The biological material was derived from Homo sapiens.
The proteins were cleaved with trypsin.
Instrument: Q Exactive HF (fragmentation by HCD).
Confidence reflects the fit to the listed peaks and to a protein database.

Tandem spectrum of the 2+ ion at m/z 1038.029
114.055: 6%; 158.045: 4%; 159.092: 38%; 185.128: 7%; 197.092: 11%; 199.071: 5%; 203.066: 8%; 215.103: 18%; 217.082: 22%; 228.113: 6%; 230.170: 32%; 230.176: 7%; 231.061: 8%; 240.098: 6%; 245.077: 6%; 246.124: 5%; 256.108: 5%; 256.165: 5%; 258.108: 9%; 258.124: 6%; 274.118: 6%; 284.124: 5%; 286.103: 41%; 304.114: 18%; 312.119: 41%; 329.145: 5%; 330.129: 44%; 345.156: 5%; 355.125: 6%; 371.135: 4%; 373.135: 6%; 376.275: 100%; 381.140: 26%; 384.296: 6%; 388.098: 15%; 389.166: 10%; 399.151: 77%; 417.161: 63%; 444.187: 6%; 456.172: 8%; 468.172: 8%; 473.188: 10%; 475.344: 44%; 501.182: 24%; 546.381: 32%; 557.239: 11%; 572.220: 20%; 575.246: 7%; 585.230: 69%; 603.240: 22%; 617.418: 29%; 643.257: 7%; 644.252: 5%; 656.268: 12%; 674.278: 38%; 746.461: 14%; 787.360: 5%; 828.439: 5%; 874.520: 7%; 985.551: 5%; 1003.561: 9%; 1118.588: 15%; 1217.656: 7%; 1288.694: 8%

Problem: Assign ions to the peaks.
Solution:
y1+ +K(+229.16): 376.275
y2+ +V: 475.344
y3+ +A: 546.381
y4+ +A: 617.418
y5+ +E: 746.461
y6+ +Q: 874.520
y7+ +E: 1003.561
y8+ +D: 1118.588
y9+ +V: 1217.656
y10+ +A: 1288.694
b1+ +(+42.01)-A: 114.055
b2+ +T: 215.103
b3+ +D: 330.129
b4+ +S: 417.161
b5+ +W: 603.240
b6+ +A: 674.278
b7+ +L: 787.360
y7-H2O+: 985.551
b2-H2O+: 197.092
b3-H2O+: 312.119
b4-H2O+: 399.151
b5-H2O+: 585.230
b6-H2O+: 656.268
a4+: 389.166
a5+: 575.246
internal-AL: 185.128
internal-TD-H2O: 199.071
internal-DS: 203.066
internal-TD: 217.082
internal-EQ-H2O: 240.098
internal-DE: 245.077
internal-SW-CO: 246.124
internal-SW-H2O: 256.108
internal-ALA: 256.165
internal-EQ: 258.108
internal-WA: 258.124
internal-SW: 274.118
internal-TDS-H2O: 286.103
internal-TDS: 304.114
internal-QEA: 329.145
internal-SWA: 345.156
internal-DEQ-H2O: 355.125
internal-DEQ: 373.135
imm. W: 159.092
cleaved tag: 230.170

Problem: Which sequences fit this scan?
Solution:
- (+42.01)-ATDSWALAVDEQEAAVK(+229.16) (near certain)

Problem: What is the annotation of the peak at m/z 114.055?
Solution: The ion b1+ accounts for m/z 114.055: the first residue (A), charge 1+.

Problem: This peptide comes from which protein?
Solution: ATP-dependent RNA helicase DDX19A (DDX19A, Q9NUU7), residues 2 to 18.